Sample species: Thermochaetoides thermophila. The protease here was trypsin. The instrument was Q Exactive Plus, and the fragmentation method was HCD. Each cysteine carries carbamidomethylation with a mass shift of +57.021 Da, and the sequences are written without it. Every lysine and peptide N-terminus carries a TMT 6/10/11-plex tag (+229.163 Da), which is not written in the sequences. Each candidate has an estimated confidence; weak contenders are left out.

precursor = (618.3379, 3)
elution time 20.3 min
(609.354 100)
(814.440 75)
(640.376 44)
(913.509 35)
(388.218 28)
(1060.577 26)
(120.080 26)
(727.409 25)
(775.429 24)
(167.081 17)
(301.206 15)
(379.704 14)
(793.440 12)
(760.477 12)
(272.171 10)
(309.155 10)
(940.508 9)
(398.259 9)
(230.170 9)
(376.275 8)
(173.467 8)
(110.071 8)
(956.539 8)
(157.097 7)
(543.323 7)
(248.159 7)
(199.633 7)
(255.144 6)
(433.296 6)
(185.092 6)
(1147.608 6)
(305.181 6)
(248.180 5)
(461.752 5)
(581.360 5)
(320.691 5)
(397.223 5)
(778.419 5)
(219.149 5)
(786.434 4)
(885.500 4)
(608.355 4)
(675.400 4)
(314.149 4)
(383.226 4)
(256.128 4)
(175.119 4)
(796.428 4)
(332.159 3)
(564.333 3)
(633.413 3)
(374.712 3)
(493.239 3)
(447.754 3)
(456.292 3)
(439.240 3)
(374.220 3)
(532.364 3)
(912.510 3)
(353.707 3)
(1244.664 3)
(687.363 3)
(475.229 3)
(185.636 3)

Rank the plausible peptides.
APPNPSFVSSPSAIPR
Reliability: almost certain
Also possible: nothing close

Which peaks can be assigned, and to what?
mz,ion
609.354,b4
814.440,y8
640.376,y6
913.509,y9
1060.577,y10
120.080,F immonium
727.409,y7
775.429,b6-H2O
167.081,internal PS-H2O
301.206,b1
793.440,b6
272.171,y2
309.155,internal PPN
940.508,b7
398.259,b2
230.170,cleaved tag
157.097,internal PS-CO
543.323,y5
255.144,y2-NH3
185.092,internal PS
1147.608,y11
581.360,a4
320.691,y6++
314.149,internal PSF-H2O
256.128,internal PSA
175.119,y1
796.428,y8-H2O
332.159,internal PSF
493.239,internal PPNPS
456.292,y4
912.510,a7
1244.664,y12

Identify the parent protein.
Ribonucleoside-diphosphate reductase (CTHT_0007080, G0RYL1, Chaetomium thermophilum), residues 777 to 792.